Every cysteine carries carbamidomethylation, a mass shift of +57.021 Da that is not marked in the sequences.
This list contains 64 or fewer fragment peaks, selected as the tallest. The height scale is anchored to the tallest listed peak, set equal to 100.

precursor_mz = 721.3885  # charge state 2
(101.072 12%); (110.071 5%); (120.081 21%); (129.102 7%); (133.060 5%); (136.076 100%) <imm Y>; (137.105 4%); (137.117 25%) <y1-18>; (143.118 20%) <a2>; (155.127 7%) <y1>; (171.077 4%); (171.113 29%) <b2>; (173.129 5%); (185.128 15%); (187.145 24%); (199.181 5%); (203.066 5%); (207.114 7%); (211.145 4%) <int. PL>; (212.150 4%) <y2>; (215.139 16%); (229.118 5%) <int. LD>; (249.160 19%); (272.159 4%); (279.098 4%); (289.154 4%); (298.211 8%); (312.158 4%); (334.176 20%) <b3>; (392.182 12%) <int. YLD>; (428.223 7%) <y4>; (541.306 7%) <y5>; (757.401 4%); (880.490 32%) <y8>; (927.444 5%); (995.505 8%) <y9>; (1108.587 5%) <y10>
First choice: VAYLDPLELSEGK(+8.01)
Posterior probability: 0.99
Modifications: a heavy SILAC label on K13 | Chemical formula: C59[13C]6H104N12[15N]2O22 | Intensity explained: 60% | Bonds covered: 8 of 12 | Protein: Basal cell adhesion molecule (BCAM, P50895)

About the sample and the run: The digestion used trypsin. Fragmentation: HCD; instrument: Q Exactive.